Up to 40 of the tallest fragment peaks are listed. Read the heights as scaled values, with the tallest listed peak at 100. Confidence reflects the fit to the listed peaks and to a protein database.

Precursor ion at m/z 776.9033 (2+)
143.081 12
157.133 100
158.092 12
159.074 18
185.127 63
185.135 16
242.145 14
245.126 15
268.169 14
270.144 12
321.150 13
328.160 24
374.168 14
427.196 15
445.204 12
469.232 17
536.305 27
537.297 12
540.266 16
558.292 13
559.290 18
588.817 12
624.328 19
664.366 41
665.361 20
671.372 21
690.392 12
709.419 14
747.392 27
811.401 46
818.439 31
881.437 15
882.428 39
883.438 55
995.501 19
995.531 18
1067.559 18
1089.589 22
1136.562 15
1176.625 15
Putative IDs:
1. AIGASSAIAM(ox)QC(cam)K(tmt) [0.99]
Precursor mass error: -2.0 ppm
Matched intensity: 51%
Backbone bonds with an ion: 6 of 12
Neutral mass: 1551.792 Da
Fragment annotation: a2 (157.133) | b2 (185.127) | y4 (811.401) | y3 (664.366) | y5 (882.428) | y5-CH4SO (818.439) | y2 (536.305) | y8-CH4SO (1089.589) | b8 (671.372) | y6 (995.531) | b6-H2O (469.232) | y8-NH3 (1136.562) | y9-CH4SO (1176.625) | b7 (558.292)

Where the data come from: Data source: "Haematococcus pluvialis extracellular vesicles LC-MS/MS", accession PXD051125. EVs isolated from culture medium; proteins extracted with an exosome protein kit, reduced with DTT, alkylated with iodoacetamide, trypsin digested, C18 desalted, TMT labelled, HPLC fractionated, LC-MS/MS, MaxQuant. Sample conditions: organism: Haematococcus pluvialis; material: extracellular vesicles from culture medium; treatment: high light (350 µmol/m2/s) and sodium acetate (45 mM) stress; extract: exosome protein extraction kit, tryptic peptides; method: TMT labelling, HPLC fractionation, LC-MS/MS. Protein digestion was performed with trypsin.